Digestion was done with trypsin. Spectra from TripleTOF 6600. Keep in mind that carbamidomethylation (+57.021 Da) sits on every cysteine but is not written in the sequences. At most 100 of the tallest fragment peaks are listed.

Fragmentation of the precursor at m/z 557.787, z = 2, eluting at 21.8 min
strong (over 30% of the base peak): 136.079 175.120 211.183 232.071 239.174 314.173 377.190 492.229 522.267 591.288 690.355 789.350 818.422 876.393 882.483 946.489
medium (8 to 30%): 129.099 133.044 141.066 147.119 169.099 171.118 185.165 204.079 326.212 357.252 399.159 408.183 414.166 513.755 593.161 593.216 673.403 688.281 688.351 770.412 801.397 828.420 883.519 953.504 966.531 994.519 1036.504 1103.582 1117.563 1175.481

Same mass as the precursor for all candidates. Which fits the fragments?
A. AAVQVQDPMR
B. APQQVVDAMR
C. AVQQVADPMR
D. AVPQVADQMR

B
The counts of b and y ions that match are 2 for A, 9 for B, 3 for C and 2 for D.

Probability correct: 0.99
Matched peaks: 175.120: y1; 377.190: y3; 492.229: y4; 591.288: y5; 690.355: y6; 818.422: y7; 946.489: y8; 522.267: y9^2; 169.099: b2; 801.397: y7-17; 513.755: y9-17^2; 408.183: b4-17; 314.173: internal VVD